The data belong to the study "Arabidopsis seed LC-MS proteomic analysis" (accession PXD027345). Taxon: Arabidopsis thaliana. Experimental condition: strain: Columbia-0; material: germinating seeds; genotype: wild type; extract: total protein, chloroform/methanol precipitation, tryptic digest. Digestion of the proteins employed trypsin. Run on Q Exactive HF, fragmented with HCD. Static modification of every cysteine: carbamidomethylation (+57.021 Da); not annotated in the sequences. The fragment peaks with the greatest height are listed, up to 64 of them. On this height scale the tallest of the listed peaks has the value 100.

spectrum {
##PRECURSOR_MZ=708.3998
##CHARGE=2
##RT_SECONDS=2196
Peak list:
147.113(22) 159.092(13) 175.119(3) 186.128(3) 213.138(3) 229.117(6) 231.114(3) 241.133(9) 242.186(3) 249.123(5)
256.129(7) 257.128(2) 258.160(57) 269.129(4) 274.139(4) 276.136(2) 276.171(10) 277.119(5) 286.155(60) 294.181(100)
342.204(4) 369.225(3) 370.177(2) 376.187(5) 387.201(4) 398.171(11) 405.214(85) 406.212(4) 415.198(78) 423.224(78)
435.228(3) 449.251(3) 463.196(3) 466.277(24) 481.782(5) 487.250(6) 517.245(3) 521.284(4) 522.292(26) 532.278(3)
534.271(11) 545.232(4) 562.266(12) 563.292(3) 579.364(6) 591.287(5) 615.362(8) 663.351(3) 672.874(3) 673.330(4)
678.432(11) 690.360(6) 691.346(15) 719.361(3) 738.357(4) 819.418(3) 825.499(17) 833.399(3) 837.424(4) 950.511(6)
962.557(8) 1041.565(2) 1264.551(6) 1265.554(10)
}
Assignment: AN(+0.98)GPLHFVIPPPR (90%)
PTMs: deamidation on N2
Monoisotopic mass: 1414.7721 Da
Matched intensity: 14%
Bond coverage: 9 of 12
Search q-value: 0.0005
Precursor neutral mass: 1414.785 Da
Residues whose order the peaks leave open: G3-L5
Marked peaks:
175.119: y1
369.225: y3
449.251: y4-NH3
466.277: y4
481.782: y8^2
563.292: a6
579.364: y5
591.287: b6
615.362: y11^2
672.874: y12^2
678.432: y6
738.357: b7
819.418: b8-H2O
825.499: y7
837.424: b8
950.511: b9
962.557: y8